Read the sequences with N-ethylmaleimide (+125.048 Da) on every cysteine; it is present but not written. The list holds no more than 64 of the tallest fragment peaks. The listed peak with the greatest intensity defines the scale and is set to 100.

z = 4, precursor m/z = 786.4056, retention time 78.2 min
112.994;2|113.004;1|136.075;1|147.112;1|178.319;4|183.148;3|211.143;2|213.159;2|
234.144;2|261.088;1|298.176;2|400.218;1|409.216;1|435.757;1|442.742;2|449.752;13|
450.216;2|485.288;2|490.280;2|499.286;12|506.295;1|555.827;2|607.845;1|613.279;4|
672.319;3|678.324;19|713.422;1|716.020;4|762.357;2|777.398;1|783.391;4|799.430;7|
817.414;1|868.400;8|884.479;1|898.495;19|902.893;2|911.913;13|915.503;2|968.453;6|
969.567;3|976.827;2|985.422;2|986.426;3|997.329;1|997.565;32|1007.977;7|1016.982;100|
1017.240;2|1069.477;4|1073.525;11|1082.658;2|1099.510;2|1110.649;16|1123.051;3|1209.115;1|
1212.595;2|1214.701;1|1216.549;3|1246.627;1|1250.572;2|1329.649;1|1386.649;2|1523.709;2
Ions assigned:
- 147.11: y1 +K
- 234.14: y2 +S
- 450.22: y4 +SE
- 613.28: y5 +Y
- 783.39: y7 +GL
- 1069.48: y10 +GND
- 1216.55: y11 +F
- 1386.65: y13 +GL
- 1523.71: y14 +H
- 762.36: y14++
- 868.40: y16++ +PN[Deamidated]
- 911.91: y17++ +S
- 968.45: y18++ +L
- 1016.98: y19++ +P
- 678.32: y19+++
- 1073.53: y20++ +L
- 716.02: y20+++
- 1123.05: y21++ +V
- 976.83: y27+++
- 799.43: b7
- 400.22: b7++
- 898.50: b8 +V
- 449.75: b8++
- 997.57: b9 +V
- 499.29: b9++
- 1110.65: b10 +L
- 555.83: b10++
- 1209.12: b23++
- 1007.98: y19-H2O++
- 298.18: b3-H2O
- 490.28: b9-H2O++
- 969.57: a9
- 1082.66: a10
- 183.15: internal LP-CO
- 211.14: internal LP
- 213.16: internal VL
- 136.08: Y immonium
Peptide call: LTTRPTEVVLPLSPN[Deamidated]HGLFGNDGLYSESK, probability 95%
Modifications: deamidation on N15
Elemental formula: C140H220N36O46
Error: -1.6 ppm
Measured neutral mass: 3141.593 Da
Residues the ladder does not order: L1-T2, T3-E7, P14-N15, G17-L18, G20-D22, S26-E27

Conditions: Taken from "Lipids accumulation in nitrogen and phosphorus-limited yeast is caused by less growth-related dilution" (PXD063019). The study covers Yarrowia lipolytica and Rhodotorula toruloides. Recorded for this sample: strain: IFO0880; material: cells; method: label-free data-dependent acquisition, Orbitrap Fusion Lumos. The proteins had been digested by trypsin. Fragmentation mode: HCD.